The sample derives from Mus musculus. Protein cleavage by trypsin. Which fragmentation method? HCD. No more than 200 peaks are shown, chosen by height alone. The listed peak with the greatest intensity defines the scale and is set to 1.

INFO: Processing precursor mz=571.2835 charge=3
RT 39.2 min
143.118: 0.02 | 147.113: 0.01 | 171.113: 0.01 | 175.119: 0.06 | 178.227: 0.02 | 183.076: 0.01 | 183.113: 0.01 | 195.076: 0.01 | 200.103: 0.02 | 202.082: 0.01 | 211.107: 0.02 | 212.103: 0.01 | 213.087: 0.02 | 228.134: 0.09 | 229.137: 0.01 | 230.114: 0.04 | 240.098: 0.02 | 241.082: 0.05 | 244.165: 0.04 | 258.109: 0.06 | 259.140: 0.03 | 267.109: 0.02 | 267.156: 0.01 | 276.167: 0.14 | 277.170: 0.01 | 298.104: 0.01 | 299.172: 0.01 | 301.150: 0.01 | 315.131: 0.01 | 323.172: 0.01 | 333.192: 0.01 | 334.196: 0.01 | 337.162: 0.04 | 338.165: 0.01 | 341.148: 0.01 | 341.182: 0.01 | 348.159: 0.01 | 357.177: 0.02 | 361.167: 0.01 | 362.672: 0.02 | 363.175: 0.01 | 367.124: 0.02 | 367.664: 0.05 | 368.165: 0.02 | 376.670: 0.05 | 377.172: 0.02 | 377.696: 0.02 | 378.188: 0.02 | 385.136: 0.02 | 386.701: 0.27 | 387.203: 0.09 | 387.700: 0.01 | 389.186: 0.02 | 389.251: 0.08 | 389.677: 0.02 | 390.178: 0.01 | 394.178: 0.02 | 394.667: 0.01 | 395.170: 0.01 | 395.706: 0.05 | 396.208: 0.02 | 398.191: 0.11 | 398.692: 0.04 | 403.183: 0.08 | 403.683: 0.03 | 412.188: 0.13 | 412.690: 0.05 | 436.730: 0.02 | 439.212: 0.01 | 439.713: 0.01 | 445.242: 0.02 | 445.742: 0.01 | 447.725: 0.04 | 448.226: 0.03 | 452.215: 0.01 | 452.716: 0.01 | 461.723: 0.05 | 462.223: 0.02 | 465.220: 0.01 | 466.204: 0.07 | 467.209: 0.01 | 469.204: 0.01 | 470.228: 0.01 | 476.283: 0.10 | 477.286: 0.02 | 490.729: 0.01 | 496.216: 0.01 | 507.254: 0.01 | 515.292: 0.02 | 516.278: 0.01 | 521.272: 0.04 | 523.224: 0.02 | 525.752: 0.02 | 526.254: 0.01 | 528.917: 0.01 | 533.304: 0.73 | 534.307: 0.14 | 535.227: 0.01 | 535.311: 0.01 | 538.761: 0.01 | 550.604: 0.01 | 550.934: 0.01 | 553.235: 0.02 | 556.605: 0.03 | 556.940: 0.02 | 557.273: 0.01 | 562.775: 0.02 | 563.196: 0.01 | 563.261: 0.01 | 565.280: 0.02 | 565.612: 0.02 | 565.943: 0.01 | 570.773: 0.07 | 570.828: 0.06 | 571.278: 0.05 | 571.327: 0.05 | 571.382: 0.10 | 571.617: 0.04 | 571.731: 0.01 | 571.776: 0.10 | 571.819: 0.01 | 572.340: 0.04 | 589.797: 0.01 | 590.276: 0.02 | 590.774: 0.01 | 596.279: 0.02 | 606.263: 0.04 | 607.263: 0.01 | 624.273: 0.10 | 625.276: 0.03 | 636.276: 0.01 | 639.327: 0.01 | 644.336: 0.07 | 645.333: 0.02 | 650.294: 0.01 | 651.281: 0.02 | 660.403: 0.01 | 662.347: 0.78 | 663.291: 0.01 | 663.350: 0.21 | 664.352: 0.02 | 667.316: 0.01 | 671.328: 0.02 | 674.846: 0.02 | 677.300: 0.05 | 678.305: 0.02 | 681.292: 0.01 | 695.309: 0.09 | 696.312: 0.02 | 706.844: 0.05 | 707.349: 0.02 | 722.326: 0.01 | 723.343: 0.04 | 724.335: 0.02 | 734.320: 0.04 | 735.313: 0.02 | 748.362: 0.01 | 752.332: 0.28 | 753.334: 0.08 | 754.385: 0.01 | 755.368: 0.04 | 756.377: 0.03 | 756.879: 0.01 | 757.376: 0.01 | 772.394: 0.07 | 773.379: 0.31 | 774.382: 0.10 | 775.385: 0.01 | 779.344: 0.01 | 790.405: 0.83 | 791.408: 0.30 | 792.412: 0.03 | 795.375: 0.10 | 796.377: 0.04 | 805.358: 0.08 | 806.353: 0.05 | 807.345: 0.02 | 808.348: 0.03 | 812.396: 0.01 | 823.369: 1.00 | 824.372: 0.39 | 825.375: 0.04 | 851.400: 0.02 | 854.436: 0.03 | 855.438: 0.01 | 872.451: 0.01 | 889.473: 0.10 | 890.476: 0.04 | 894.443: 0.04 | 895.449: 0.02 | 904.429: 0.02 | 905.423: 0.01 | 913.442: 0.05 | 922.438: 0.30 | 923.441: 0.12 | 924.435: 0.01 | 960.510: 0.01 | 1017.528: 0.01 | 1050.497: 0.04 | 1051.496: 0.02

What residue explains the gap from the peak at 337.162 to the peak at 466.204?
The distance between the peaks is 129.042, which fits the residue mass of glutamate (E), 129.043.

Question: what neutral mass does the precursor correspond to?
A neutral mass of 1710.829 Da follows from (m/z − 1.00728) × 3.

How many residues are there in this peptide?
Residue count: 17.

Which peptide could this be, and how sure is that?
{"AQHEGTAGAVQEGSITR": "firm"}

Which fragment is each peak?
143.12 is internal AV-CO, 171.11 is internal AV, 175.12 is y1, 183.08 is b2-NH3, 200.10 is b2, 212.10 is internal GTA-H2O, 228.13 is internal VQ, 229.14 is internal VQ isotope, 230.11 is internal GTA, 240.10 is internal QE-H2O, 258.11 is internal QE, 259.14 is y2-NH3, 267.11 is internal HE, 267.16 is y5^2+, 276.17 is y2, 277.17 is y2 isotope, 299.17 is internal AVQ, 301.15 is internal TAGA, 315.13 is internal QEG, 337.16 is b3, 338.17 is b3 isotope, 348.16 is b7^2+, 357.18 is internal VQE, 367.66 is b8-H2O^2+, 368.17 is b8-H2O^2+ isotope, 376.67 is b8^2+, 377.17 is b8^2+ isotope, 386.70 is y7-H2O^2+, 387.20 is y7-H2O^2+ isotope, 389.25 is y3, 395.17 is internal QHE, 395.71 is y7^2+, 396.21 is y7^2+ isotope, 403.18 is b9-H2O^2+, 403.68 is b9-H2O^2+ isotope, 412.19 is b9^2+, 412.69 is b9^2+ isotope, 436.73 is y8-NH3^2+, 445.24 is y8^2+, 445.74 is y8^2+ isotope, 452.72 is b10-H2O^2+, 461.72 is b10^2+, 462.22 is b10^2+ isotope, 466.20 is b4, 467.21 is b4 isotope, 476.28 is y4, 477.29 is y4 isotope, 515.29 is y5-H2O, 516.28 is y5-NH3, 523.22 is b5, 525.75 is b11^2+, 526.25 is b11^2+ isotope, 533.30 is y5, 534.31 is y5 isotope, 535.31 is y5 2nd isotope, 565.28 is parent-H2O^3+, 565.61 is parent-H2O^3+ isotope, 565.94 is parent-H2O^3+ 2nd isotope, 590.28 is b12^2+, 590.77 is b12^2+ isotope, 596.28 is a6, 606.26 is b6-H2O, 607.26 is b6-H2O isotope, 624.27 is b6, 625.28 is b6 isotope, 644.34 is y6-H2O, 662.35 is y6, 663.35 is y6 isotope, 664.35 is y6 2nd isotope, 667.32 is a7, 677.30 is b7-H2O, 678.31 is b7-H2O isotope, 695.31 is b7, 696.31 is b7 isotope, 724.34 is a8, 734.32 is b8-H2O, 748.36 is y15-NH3^2+, 752.33 is b8, 753.33 is b8 isotope, 772.39 is y7-H2O, 773.38 is y7-NH3, 774.38 is y7-NH3 isotope, 775.39 is y7-NH3 2nd isotope, 790.41 is y7, 791.41 is y7 isotope, 792.41 is y7 2nd isotope, 795.38 is a9, 796.38 is a9 isotope, 805.36 is b9-H2O, 812.40 is y16-NH3^2+, 823.37 is b9, 824.37 is b9 isotope, 825.38 is b9 2nd isotope, 872.45 is y8-NH3, 889.47 is y8, 890.48 is y8 isotope, 894.44 is a10, 895.45 is a10 isotope, 904.43 is b10-H2O, 922.44 is b10, 923.44 is b10 isotope, 960.51 is y9, 1017.53 is y10, 1050.50 is b11, 1051.50 is b11 isotope

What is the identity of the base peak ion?
What appears at m/z 823.369 is b9, namely the first 9 residues (AQHEGTAGA), charge 1+.

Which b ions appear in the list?
b2, b3, b4, b5, b6, b7, b8, b9, b10, b11 and b12.

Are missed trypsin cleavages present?
None present.

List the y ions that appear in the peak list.
y1, y2, y3, y4, y5, y6, y7, y8, y9 and y10.